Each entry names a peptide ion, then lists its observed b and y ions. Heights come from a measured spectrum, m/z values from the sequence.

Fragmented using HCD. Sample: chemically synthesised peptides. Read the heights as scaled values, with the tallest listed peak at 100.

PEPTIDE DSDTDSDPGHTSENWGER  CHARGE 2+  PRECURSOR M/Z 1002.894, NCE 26
[175.119:5] <y1+>
[318.093:3] <b3+>
[361.183:7] <y3+>
[419.141:14] <b4+>
[534.168:15] <b5+>
[547.262:3] <y4+>
[558.247:2] <y9++>
[621.200:6] <b6+>
[635.284:76] <y11++>
[661.305:10] <y5+>
[692.797:4] <y12++>
[790.348:3] <y6+>
[793.827:7] <y14++>
[844.351:31] <y15++>
[877.380:16] <y7+>
[890.301:5] <b9+>
[901.864:9] <y16++>
[945.380:34] <y17++>
[978.428:26] <y8+>
[1027.360:19] <b10+>
[1115.486:7] <y9+>
[1128.408:7] <b11+>
[1172.508:5] <y10+>
[1269.561:100] <y11+>
[1344.482:4] <b13+>
[1384.588:3] <y12+>
[1471.620:3] <y13+>

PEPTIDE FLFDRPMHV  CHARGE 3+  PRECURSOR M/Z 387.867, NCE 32
[118.086:29] <y1+>
[255.145:88] <y2+>
[261.160:23] <b2+>
[320.173:31] <y5++>
[377.687:10] <y6++>
[386.186:6] <y3+>
[451.221:100] <y7++>
[483.238:17] <y4+>
[507.763:32] <y8++>
[523.255:5] <b4+>
[639.340:26] <y5+>
[754.366:74] <y6+>
[901.435:56] <y7+>
[907.449:5] <b7+>

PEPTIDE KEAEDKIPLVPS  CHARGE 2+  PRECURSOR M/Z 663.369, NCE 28
[203.103:100] <y2+>
[302.171:5] <y3+>
[456.245:1] <b8++>
[458.225:1] <b4+>
[512.308:2] <y5+>
[512.787:5] <b9++>
[562.322:30] <b10++>
[573.251:2] <b5+>
[610.848:4] <b11++>
[701.346:2] <b6+>
[814.430:14] <b7+>
[911.483:2] <b8+>
[1024.567:4] <b9+>
[1068.594:1] <y10+>
[1123.636:47] <b10+>

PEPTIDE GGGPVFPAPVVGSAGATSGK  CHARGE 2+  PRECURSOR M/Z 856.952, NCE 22
[269.124:1] <b4+>
[291.166:1] <y3+>
[368.193:14] <b5+>
[392.214:1] <y4+>
[515.261:61] <b6+>
[520.273:1] <y6+>
[599.825:4] <y14++>
[612.314:3] <b7+>
[673.359:16] <y15++>
[683.351:10] <b8+>
[735.363:5] <y9+>
[771.420:8] <y17++>
[799.930:5] <y18++>
[834.432:3] <y10+>
[879.472:2] <b10+>
[978.541:3] <b11+>
[1030.553:16] <y12+>
[1101.590:4] <y13+>
[1198.643:100] <y14+>
[1345.711:12] <y15+>